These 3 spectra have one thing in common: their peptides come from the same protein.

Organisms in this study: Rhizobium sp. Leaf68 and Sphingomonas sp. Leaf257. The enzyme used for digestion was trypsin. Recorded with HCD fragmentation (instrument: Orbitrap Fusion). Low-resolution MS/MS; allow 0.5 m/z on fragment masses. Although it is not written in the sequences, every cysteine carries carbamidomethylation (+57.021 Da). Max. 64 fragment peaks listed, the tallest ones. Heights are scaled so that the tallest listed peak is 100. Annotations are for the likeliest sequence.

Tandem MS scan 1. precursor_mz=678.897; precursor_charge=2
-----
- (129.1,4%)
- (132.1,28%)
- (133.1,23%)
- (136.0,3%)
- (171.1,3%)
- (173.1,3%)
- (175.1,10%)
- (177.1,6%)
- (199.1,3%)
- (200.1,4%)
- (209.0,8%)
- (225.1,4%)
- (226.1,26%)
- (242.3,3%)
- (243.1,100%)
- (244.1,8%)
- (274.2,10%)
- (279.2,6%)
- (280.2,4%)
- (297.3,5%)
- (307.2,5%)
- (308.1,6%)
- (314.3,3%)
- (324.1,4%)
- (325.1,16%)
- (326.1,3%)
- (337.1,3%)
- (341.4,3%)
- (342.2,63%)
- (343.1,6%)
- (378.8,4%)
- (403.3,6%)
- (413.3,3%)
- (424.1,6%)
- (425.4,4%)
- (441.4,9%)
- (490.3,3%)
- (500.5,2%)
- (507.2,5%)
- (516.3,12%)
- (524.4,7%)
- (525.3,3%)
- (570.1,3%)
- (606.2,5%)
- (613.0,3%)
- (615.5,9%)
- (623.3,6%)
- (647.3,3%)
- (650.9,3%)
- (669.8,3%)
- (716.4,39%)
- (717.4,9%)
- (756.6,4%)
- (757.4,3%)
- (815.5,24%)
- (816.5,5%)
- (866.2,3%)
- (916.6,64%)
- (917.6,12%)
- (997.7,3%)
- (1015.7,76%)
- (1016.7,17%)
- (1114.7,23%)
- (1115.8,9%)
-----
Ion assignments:
175.1: y1+
274.2: y2+
403.3: y3+
516.3: y4+
615.5: y5+
716.4: y6+
815.5: y7+
916.6: y8+
1015.7: y9+
1114.7: y10+
243.1: b2+
342.2: b3+
441.4: b4+
997.7: y9-H2O+
225.1: b2-H2O+
226.1: b2-NH3+
324.1: b3-H2O+
325.1: b3-NH3+
524.4: b5-H2O+
623.3: b6-H2O+
314.3: a3+
413.3: a4+
717.4: y6+ M+1
816.5: y7+ M+1
917.6: y8+ M+1
1016.7: y9+ M+1
1115.8: y10+ M+1
Assignment: NQVVTVTVLEVR
Confidence: secure, 99%

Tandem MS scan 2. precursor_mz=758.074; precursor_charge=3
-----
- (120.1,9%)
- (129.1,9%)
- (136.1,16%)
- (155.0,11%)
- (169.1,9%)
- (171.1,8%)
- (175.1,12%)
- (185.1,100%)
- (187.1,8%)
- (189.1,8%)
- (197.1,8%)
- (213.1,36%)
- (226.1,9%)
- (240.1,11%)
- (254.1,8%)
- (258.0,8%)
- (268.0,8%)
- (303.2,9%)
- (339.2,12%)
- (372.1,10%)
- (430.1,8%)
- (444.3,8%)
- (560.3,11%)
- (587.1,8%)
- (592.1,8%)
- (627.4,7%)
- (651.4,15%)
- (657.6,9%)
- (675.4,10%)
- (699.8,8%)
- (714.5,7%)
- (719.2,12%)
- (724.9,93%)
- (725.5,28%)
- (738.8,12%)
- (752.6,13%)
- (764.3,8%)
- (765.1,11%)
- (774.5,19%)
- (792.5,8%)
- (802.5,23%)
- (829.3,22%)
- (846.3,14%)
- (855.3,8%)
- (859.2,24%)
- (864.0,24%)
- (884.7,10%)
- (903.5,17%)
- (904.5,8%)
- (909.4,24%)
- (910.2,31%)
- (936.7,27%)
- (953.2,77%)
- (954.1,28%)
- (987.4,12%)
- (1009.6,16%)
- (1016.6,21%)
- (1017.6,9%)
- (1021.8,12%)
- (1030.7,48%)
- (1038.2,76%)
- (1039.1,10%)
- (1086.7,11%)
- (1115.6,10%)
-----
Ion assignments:
175.1: y1+
303.2: y2+
560.3: y4+
675.4: y5+
774.5: y6+
903.5: y7+
1016.6: y8+
1115.6: y9+
657.6: y11++
764.3: y13++
829.3: y14++
936.7: y16++
987.4: y17++
1030.7: y18++
213.1: b2+
185.1: a2+
904.5: y7+ M+1
1017.6: y8+ M+1
Assignment: IVSTSQEVDVVVLEVDQEKR
Confidence: secure, 99%

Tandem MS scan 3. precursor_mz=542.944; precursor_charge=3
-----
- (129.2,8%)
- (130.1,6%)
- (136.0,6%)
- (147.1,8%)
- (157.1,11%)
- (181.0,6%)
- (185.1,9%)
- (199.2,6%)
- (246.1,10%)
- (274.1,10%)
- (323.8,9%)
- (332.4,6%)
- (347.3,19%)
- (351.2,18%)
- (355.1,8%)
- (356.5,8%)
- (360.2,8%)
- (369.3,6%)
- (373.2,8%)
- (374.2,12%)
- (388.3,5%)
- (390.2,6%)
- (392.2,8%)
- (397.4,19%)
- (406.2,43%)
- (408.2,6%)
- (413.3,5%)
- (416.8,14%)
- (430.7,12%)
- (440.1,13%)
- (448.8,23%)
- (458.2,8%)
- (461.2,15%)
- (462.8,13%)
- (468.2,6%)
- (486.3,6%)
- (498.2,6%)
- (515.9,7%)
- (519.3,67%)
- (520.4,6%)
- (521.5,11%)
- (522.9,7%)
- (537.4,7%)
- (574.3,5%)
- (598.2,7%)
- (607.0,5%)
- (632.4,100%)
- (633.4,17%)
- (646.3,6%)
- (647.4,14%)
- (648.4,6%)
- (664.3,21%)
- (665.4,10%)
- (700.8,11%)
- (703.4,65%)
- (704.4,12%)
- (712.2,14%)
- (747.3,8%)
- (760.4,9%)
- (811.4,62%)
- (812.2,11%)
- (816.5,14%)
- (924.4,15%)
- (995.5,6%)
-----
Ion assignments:
147.1: y1+
246.1: y2+
347.3: y3+
519.3: y5+
632.4: y6+
703.4: y7+
816.5: y8+
351.2: b3+
664.3: b6+
811.4: b7+
406.2: b7++
924.4: b8+
462.8: b8++
995.5: b9+
498.2: b9++
129.2: y1-H2O+
646.3: b6-H2O+
647.4: b6-NH3+
397.4: b7-H2O++
574.3: b11-H2O++
520.4: y5+ M+1
633.4: y6+ M+1
648.4: b6-NH3+ M+1
665.4: b6+ M+1
704.4: y7+ M+1
812.2: b7+ M+1
Assignment: VNHPSEM[+15.9949]IAIGDTVK
Confidence: secure, 99%

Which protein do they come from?
30S ribosomal protein S1 (rpsA, A0A147J5T8, Sphingomonas sanguinis).

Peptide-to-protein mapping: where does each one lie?
VNHPSEMIAIGDTVK (235-249), IVSTSQEVDVVVLEVDQEKR (328-347), NQVVTVTVLEVR (463-474).

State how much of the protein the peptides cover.
The peptides cover 47 of the 569 residues, i.e. 8%.